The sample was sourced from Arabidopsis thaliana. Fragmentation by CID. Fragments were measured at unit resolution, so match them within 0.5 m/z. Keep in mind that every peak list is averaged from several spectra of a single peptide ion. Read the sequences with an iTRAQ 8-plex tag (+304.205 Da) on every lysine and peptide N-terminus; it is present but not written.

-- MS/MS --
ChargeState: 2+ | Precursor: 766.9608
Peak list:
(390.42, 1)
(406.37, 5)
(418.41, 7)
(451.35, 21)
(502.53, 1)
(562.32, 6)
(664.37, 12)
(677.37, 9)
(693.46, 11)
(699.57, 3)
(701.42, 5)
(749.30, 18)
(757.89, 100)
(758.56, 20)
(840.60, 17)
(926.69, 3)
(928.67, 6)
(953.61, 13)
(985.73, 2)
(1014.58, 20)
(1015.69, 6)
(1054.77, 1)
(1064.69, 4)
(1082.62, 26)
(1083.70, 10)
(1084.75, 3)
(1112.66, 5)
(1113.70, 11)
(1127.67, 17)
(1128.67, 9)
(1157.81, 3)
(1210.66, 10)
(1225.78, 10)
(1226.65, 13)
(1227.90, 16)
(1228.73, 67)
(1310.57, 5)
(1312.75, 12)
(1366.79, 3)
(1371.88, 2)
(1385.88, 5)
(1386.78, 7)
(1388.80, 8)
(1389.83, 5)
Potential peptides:
1) TLSAYLEK	confident, 99%
Modified residues: only the fixed ones
Theoretical neutral mass: 1531.9071 Da
Share of listed intensity explained: 51%
From protein: 6-phosphogluconate dehydrogenase, decarboxylating 2 (PGD2, Q9FWA3)
Protein positions: 91-98
Species: Arabidopsis thaliana
Order taken from the database: S3-A4
Fragment matches: 406.37 is b1; 451.35 is y1; 562.32 is y2-H2O; 677.37 is b4; 693.46 is y3; 757.89 is parent-H2O 2+; 840.60 is b5; 953.61 is b6; 1014.58 is y6; 1015.69 is y6 13C; 1064.69 is b7-H2O; 1082.62 is b7; 1083.70 is b7 13C; 1127.67 is y7; 1128.67 is y7 13C